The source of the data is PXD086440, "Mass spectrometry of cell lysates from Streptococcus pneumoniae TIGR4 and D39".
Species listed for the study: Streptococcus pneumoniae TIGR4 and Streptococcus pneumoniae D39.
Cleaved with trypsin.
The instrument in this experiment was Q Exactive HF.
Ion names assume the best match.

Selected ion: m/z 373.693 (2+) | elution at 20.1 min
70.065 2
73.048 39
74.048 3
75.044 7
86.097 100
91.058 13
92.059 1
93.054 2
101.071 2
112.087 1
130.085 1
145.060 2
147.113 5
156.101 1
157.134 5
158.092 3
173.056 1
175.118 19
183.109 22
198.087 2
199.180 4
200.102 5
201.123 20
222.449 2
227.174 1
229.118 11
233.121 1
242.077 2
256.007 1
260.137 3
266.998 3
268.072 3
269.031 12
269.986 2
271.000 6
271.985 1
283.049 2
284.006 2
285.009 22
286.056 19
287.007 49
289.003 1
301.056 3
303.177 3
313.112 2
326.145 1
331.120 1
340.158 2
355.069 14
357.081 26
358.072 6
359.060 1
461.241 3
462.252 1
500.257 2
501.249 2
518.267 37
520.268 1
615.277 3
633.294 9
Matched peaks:
86.097 → imm L/I
101.071 → imm Q
112.087 → imm R-NH3
145.060 → int GS
158.092 → y1-NH3
173.056 → int DG
175.118 → y1
200.102 → int AQ
201.123 → a2
229.118 → b2
303.177 → y2
461.241 → y4
500.257 → y5-H2O
518.267 → y5
615.277 → y6-H2O
633.294 → y6
Likeliest peptide: LDGSAQR
Probability correct: 0.99
PTMs: none | Monoisotopic mass: 745.3719 Da | Backbone bonds with an ion: 5 of 6 | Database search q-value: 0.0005 | Neutral mass: 745.371 Da | Order not shown by the fragments: S4-A5